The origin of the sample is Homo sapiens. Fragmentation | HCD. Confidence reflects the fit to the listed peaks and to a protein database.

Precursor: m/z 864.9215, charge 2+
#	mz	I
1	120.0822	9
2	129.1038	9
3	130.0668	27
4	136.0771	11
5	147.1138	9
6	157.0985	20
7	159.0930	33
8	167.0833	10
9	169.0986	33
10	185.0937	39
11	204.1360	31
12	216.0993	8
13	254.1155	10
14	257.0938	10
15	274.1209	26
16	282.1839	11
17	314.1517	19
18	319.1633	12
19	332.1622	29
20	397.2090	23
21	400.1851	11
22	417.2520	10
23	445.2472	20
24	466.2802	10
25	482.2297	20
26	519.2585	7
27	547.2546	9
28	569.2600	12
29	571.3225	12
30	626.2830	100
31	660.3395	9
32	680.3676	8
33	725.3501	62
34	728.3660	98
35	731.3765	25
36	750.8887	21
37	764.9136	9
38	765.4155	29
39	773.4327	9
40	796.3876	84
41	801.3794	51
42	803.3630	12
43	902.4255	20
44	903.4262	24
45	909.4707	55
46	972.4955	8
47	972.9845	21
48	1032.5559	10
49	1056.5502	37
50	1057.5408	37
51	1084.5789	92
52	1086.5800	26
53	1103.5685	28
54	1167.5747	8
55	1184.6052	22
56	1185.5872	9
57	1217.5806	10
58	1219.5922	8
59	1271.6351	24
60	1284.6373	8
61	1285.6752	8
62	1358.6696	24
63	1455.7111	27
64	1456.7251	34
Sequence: WSPSSQFLAVGSYDGK
Confidence: confident, 99%
Modifications: none
Theoretical neutral mass: 1727.8155 Da
Precursor error: +7.5 ppm
Backbone bonds with an ion: 14 of 15
Order taken from the database: W1-S2
Labelled peaks: 626.2830 is y6, 728.3660 is y14 2+, 796.3876 is y8, 725.3501 is y7, 909.4707 is y9, 185.0937 is int. SP, 1056.5502 is y10, 1456.7251 is y14 13C, 159.0930 is imm W, 204.1360 is y2, 1103.5685 is b10, 1455.7111 is y14, 274.1209 is b2, 1358.6696 is y13, 1271.6351 is y12, 1184.6052 is y11, 482.2297 is y4, 157.0985 is int. VG, 569.2600 is y5, 319.1633 is y3, 400.1851 is int. PSSQ, 136.0771 is imm Y, 167.0833 is int. SP-H2O, 120.0822 is imm F, 129.1038 is y1-H2O, 660.3395 is int. PSSQFL, 147.1138 is y1, 547.2546 is int. PSSQF, 1167.5747 is y11-NH3, 216.0993 is int. SQ